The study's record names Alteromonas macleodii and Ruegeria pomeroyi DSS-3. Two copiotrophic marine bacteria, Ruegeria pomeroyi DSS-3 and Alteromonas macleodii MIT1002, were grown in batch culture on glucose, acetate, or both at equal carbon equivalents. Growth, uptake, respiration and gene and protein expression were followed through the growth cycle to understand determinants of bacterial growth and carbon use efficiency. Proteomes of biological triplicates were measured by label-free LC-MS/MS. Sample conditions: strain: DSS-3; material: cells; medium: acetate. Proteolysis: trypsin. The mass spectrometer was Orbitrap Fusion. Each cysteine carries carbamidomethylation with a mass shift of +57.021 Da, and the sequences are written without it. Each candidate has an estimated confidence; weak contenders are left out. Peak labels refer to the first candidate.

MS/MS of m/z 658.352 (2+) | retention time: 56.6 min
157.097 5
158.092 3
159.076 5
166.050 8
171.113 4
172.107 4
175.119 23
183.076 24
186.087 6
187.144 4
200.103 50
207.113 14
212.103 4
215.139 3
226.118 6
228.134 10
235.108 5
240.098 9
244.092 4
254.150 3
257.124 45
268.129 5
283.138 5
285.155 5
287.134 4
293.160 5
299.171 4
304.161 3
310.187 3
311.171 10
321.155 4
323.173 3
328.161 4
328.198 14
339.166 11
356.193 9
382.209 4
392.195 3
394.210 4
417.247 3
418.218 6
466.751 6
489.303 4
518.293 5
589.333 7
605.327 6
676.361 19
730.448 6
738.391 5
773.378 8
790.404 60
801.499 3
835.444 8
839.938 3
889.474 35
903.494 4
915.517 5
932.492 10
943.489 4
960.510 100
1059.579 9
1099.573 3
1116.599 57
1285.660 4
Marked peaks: 157.097 is internal-GV, 158.092 is y1-NH3, 159.076 is internal-SA, 171.113 is internal-VA, 172.107 is a2, 175.119 is y1, 183.076 is b2-NH3, 186.087 is internal-QG, 187.144 is internal-TL-CO, 200.103 is b2, 215.139 is internal-TL, 228.134 is internal-GVA, 240.098 is b3-NH3, 257.124 is b3, 285.155 is internal-QGV, 287.134 is y2-NH3, 304.161 is y2, 328.198 is a4, 339.166 is b4-NH3, 356.193 is b4, 417.247 is y3, 518.293 is y4, 589.333 is y5, 676.361 is y6, 773.378 is y7-NH3, 790.404 is y7, 889.474 is y8, 943.489 is y9-NH3, 960.510 is y9, 1059.579 is y10, 1099.573 is y11-NH3, 1116.599 is y11
Likeliest peptide: AQGVAVNSATLER, probability 99%
Modified residues: none
Formula: C54H94N18O20
Matched intensity: 77%
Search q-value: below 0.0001
Protein's organism: Ruegeria pomeroyi
Measured neutral mass: 1314.689 Da
Order taken from the database: A1-Q2